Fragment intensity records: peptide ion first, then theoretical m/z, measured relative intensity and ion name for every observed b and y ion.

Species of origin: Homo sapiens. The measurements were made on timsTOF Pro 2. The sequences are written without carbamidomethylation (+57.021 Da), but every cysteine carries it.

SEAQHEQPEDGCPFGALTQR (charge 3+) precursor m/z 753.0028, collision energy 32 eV
404.225 33.89 y3
416.178 34.72 b4
445.248 70.31 y8 2+
517.309 61.08 y4
518.720 33.47 b9 2+
525.263 46.85 y9 2+
553.237 54.83 b5
576.234 44.36 b10 2+
588.346 42.68 y5
604.744 100.00 b11 2+
645.368 56.88 y6
682.279 40.16 b6
684.760 54.39 b12 2+
724.335 33.89 y13 2+
792.436 60.25 y7
806.820 55.66 b14 2+
810.338 49.78 b7
870.850 70.70 b16 2+
889.489 53.56 y8
1036.433 52.73 b9
1049.520 23.85 y9
1106.541 23.43 y10
1151.460 29.71 b10
1208.481 53.56 b11
1221.568 35.57 y11
1368.512 33.47 b12
1669.655 22.60 b15

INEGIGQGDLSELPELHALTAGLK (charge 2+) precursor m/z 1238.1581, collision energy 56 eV
388.255 63.72 y4
489.303 100.00 y5
527.282 87.60 b5
584.304 69.92 b6
602.387 84.08 y6
712.362 31.86 b7
884.411 30.08 b9
1149.663 46.90 y11
1213.570 40.70 b12
1326.654 43.36 b13
1478.821 53.08 y14

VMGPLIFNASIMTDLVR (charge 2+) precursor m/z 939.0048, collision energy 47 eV
175.119 56.69 y1
385.190 32.47 b4
387.271 100.00 y3
498.274 31.96 b5
611.359 43.82 b6
734.387 26.29 y6
847.471 35.57 y7
934.503 33.50 y8
1005.540 39.70 y9
1119.583 48.46 y10
1143.623 43.31 b11
1266.651 37.11 y11
1379.735 50.54 y12
1490.738 25.27 b14
1646.893 29.37 y15

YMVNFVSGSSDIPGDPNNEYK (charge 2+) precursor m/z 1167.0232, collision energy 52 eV
295.111 20.86 b2
394.180 45.41 b3
439.219 38.65 y3
553.262 42.94 y4
655.291 100.00 b5
667.305 36.82 y5
754.359 46.02 b6
764.357 83.45 y6
879.384 50.29 y7
1033.458 95.07 y9
1072.477 33.74 b10
1146.543 54.00 y10
1187.504 28.22 b11
1261.570 49.07 y11
1348.602 43.55 y12
1435.634 28.22 y13
1492.655 74.85 y14
1579.687 34.35 y15

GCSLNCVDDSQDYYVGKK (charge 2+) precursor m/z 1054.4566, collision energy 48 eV
332.229 100.00 y3
418.175 73.88 b4
431.298 63.43 y4
532.218 79.10 b5
594.361 76.12 y5
692.249 51.51 b6
757.424 91.80 y6
791.317 22.39 b7
872.451 42.53 y7
906.344 70.90 b8
1000.510 39.55 y8
1021.371 45.53 b9
1087.542 40.31 y9
1202.569 26.12 y10
1317.596 41.04 y11
1416.664 41.04 y12

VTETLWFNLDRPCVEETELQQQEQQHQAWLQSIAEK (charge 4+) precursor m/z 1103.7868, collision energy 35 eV
547.309 31.37 y5
688.354 66.36 b11 2+
719.875 51.81 y12 2+
730.377 4.09 b6
877.445 41.82 b7
976.485 100.00 y16 2+
1104.572 11.36 b9

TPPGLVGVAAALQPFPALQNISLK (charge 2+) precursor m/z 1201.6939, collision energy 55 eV
466.266 100.00 b5
565.334 69.19 b6
574.356 70.02 y5
702.414 35.84 y6
721.424 88.33 b8
792.461 85.01 b9
863.499 44.17 b10
886.536 90.82 y8
934.536 51.66 b11
983.588 76.66 y9
1047.620 44.17 b12
1175.678 73.34 b13
1227.710 79.98 y11
1468.852 33.33 y13

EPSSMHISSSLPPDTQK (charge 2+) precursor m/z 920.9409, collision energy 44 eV
376.219 84.23 y3
401.167 40.19 b4
588.299 21.06 y5
669.266 21.53 b6
685.352 100.00 y6
798.436 62.70 y7
972.500 24.40 y9
1156.530 37.33 b11
1172.616 31.10 y11

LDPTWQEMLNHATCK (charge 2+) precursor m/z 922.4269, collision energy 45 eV
613.298 94.38 b5
616.287 100.00 y5
730.330 52.49 y6
843.414 14.38 y7
1001.440 55.62 b8
1103.497 25.00 y9
1231.556 36.87 y10
1417.635 44.38 y11

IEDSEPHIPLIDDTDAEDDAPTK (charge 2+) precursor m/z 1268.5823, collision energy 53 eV
808.347 55.22 b7
921.431 44.80 b8
1062.459 31.25 y10
1244.652 100.00 b11
1359.679 55.22 b12

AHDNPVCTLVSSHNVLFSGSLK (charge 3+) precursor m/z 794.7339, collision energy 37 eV
324.130 22.97 b3
438.173 28.93 b4
491.282 50.20 y5
634.294 24.26 b6
638.338 60.84 y12 2+
638.351 54.88 y6
751.435 35.74 y7
794.325 27.25 b7
794.938 9.79 y15 2+
816.383 44.26 b15 2+
872.925 28.08 b16 2+
874.954 60.84 y16 2+
895.373 36.60 b8
964.546 44.68 y9
973.014 100.00 y18 2+
1008.457 54.05 b9
1087.549 34.47 y20 2+
1101.605 21.28 y10
1188.637 74.46 y11
1275.669 14.89 y12

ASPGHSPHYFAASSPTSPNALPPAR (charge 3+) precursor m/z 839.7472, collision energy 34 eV
343.209 28.12 y3
418.243 60.94 y8 2+
440.262 19.27 y4
553.346 42.19 y5
576.765 59.38 b11 2+
612.283 84.38 b12 2+
655.799 47.92 b13 2+
699.315 70.31 b14 2+
771.353 28.64 b8
835.478 13.54 y8
841.882 54.15 b17 2+
922.510 26.56 y9
1023.558 13.02 y10
1039.490 100.00 b21 2+
1120.611 31.25 y11
1152.522 58.35 b11

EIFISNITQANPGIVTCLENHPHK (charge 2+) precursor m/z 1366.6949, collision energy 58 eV
381.224 64.65 y3
590.318 100.00 b5
817.445 64.65 b7
918.493 15.52 b8
1135.531 85.35 y9
1231.632 76.71 b11